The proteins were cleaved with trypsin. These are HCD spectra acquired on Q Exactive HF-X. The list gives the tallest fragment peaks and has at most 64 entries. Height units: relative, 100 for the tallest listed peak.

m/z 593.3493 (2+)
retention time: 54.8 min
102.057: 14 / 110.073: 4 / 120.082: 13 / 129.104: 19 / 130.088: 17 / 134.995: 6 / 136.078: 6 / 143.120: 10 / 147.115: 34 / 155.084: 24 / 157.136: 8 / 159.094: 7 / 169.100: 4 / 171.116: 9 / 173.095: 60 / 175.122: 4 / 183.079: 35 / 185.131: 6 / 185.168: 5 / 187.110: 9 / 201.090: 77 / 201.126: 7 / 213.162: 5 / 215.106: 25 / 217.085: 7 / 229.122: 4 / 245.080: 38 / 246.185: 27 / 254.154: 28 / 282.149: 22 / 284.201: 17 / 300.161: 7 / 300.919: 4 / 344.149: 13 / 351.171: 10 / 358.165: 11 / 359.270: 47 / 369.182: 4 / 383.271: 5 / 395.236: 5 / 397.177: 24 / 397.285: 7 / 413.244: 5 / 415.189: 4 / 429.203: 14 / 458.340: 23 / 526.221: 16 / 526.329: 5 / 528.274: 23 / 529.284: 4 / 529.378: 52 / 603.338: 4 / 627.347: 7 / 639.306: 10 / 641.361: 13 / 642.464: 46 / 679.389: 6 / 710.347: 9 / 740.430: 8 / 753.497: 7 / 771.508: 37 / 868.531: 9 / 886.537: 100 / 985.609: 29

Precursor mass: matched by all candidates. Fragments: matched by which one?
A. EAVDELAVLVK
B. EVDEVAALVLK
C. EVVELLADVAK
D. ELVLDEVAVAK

Choose A, EAVDELAVLVK. Matched b and y ion counts: 12 for A, 4 for B, 2 for C and 1 for D.

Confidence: confident, 99%
Fragment ions: a(1) 102.057, y(1)-H2O 129.104, y(1)-NH3 130.088, int. AV-CO 143.120, y(1) 147.115, int. LA-CO 157.136, int. AV 171.116, a(2) 173.095, b(2)-H2O 183.079, int. LA 185.131, int. VL-CO 185.168, int. VD-CO 187.110, b(2) 201.090, int. VL 213.162, int. VD 215.106, int. DE-CO 217.085, int. DE 245.080, y(2) 246.185, b(3)-H2O 282.149, int. LAV 284.201, b(3) 300.161, int. VDE 344.149, int. DEL 358.165, y(3) 359.270, int. AVLV 383.271, b(4)-H2O 397.177, int. LAVL 397.285, int. ELAV 413.244, b(4) 415.189, int. DELA 429.203, y(4) 458.340, b(5)-H2O 526.221, y(5) 529.378, b(6)-H2O 639.306, y(6) 642.464, b(7)-H2O 710.347, y(7)-H2O 753.497, y(7) 771.508, y(8)-H2O 868.531, y(8) 886.537, y(9) 985.609